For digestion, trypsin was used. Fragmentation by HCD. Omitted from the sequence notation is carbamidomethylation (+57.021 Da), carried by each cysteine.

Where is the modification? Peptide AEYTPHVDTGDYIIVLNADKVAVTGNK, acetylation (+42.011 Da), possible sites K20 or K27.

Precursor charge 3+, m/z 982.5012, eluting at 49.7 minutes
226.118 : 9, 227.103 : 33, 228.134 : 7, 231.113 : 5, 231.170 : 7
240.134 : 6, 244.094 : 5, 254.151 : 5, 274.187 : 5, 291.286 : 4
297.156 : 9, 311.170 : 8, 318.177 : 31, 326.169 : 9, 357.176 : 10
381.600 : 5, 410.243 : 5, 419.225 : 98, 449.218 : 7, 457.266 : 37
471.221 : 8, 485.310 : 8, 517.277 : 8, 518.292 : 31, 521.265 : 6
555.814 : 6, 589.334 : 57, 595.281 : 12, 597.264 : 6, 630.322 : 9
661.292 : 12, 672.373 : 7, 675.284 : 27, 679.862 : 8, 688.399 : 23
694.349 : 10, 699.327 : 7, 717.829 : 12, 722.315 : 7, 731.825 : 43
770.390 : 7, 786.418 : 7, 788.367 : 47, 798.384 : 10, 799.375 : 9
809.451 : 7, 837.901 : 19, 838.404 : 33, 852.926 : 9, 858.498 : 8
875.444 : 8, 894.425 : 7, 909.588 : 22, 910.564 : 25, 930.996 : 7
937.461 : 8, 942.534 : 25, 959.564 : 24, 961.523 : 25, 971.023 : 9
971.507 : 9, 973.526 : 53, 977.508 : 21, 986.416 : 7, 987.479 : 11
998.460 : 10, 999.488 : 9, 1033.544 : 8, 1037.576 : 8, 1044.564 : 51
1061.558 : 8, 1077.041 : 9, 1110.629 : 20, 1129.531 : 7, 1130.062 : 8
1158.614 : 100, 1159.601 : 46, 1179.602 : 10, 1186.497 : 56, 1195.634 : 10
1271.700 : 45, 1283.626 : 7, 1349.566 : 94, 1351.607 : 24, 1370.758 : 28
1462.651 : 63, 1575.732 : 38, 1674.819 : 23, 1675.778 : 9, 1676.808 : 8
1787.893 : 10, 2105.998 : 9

y4 at 419.225, y5 at 518.292 and y6 at 589.334 can be matched with the modification on K20, but not with it on K27. The answer is K20, corresponding to AEYTPHVDTGDYIIVLNADK(ac)VAVTGNK.

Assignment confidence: high, 90%
Peaks accounted for:
mz,ion
318.177,y3
419.225,y4
518.292,y5
589.334,y6
688.399,y7
858.498,y8
973.526,y9
1044.564,y10
1158.614,y11
1271.700,y12
1370.758,y13
798.384,b7
1186.497,b11
1349.566,b12
675.284,b12 2+
1462.651,b13
731.825,b13 2+
1575.732,b14
788.367,b14 2+
1674.819,b15
837.901,b15 2+
1787.893,b16
1129.531,b20 2+
228.134,internal-LN
357.176,internal-ADK(ac)
449.218,internal-PHVD
471.221,internal-NADK(ac)
838.404,b15 2+ M+1